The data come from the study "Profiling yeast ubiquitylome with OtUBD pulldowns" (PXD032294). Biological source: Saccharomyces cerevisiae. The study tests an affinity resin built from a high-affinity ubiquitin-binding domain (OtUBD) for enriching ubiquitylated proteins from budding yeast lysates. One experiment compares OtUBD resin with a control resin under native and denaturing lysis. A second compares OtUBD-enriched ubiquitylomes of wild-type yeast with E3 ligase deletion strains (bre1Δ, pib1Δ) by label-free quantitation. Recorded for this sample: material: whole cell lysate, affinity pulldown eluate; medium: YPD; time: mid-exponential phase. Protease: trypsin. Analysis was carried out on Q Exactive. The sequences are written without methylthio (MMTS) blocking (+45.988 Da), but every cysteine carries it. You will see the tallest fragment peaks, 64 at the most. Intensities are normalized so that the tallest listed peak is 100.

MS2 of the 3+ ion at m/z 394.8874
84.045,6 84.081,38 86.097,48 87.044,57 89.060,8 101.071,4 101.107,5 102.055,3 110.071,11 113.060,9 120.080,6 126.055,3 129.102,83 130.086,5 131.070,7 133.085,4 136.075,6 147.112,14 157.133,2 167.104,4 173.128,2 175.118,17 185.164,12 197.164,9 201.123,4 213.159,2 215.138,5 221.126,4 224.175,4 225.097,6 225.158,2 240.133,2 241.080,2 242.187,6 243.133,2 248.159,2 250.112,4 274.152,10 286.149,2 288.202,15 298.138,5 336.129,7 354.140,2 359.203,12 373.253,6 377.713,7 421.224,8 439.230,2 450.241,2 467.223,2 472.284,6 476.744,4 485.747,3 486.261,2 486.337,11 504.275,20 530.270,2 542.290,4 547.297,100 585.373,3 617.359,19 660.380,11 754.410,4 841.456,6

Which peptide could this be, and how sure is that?
VLESHISEIR (99%)

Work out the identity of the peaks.
84.045 is imm. E-H2O; 86.097 is imm. L/I; 102.055 is imm. E; 110.071 is imm. H; 175.118 is y1; 185.164 is a2; 213.159 is b2; 288.202 is y2; 336.129 is ESH-H2O internal; 354.140 is ESH internal; 377.713 is y6^2+; 421.224 is y7^2+; 467.223 is LESH internal; 476.744 is y8-H2O^2+; 485.747 is y8^2+; 486.261 is y4-H2O; 504.275 is y4; 542.290 is y9^2+; 617.359 is y5; 754.410 is y6; 841.456 is y7

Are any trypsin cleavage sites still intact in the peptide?
None present.